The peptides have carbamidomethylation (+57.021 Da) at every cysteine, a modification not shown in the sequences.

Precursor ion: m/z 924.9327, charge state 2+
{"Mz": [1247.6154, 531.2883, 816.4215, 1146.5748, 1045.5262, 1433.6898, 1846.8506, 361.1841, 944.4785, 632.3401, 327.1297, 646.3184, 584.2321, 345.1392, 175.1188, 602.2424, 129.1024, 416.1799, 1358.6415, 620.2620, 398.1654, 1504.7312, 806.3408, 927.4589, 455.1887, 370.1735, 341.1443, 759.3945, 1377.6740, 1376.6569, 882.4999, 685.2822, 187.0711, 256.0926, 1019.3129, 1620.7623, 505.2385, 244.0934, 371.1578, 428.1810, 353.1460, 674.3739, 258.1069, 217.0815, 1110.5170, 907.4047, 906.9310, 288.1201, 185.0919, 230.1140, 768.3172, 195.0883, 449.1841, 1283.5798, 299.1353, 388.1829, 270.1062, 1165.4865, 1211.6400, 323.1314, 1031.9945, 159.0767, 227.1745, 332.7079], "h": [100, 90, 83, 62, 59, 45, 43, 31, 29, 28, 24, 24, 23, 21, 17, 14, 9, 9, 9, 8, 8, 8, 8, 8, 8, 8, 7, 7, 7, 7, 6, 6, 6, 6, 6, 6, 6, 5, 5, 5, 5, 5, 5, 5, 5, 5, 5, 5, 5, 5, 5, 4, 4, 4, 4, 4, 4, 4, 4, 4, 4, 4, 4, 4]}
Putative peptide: AGTDAGETTTQGLDGLGER
Posterior probability: 0.99
Mods: none
Error: +0.6 ppm
Bonds covered: 14 of 18
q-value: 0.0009
Protein: Fructose-bisphosphate aldolase (NEMVEDRAFT_v1g244812, A7SF13)
Species: Nematostella vectensis
Order not fixed by the main ion series: A1-T3, G15-L16, G17-E18
Assignments:
- 1247.6154: y12
- 531.2883: y5
- 816.4215: y8
- 1146.5748: y11
- 1045.5262: y10
- 1433.6898: y14
- 361.1841: y3
- 944.4785: y9
- 327.1297: b4-18
- 646.3184: y6
- 584.2321: b7-18
- 345.1392: b4
- 175.1188: y1
- 602.2424: b7
- 416.1799: b5
- 1358.6415: y13-18
- 398.1654: b5-18
- 1504.7312: y15
- 927.4589: y9-17
- 455.1887: b6-18
- 759.3945: y7
- 1376.6569: y13
- 685.2822: b8-18
- 187.0711: internal DA
- 244.0934: internal DAG
- 258.1069: internal AGE
- 217.0815: internal TD
- 288.1201: internal TDA
- 230.1140: b3
- 388.1829: a5
- 270.1062: internal TDA-18
- 159.0767: internal GT

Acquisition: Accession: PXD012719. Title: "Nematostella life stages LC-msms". The sample under study is from Nematostella vectensis. Proteins were digested with trypsin. The instrument used was Q Exactive. Where isotope peaks gave a fragment's charge, it was converted to its singly charged m/z.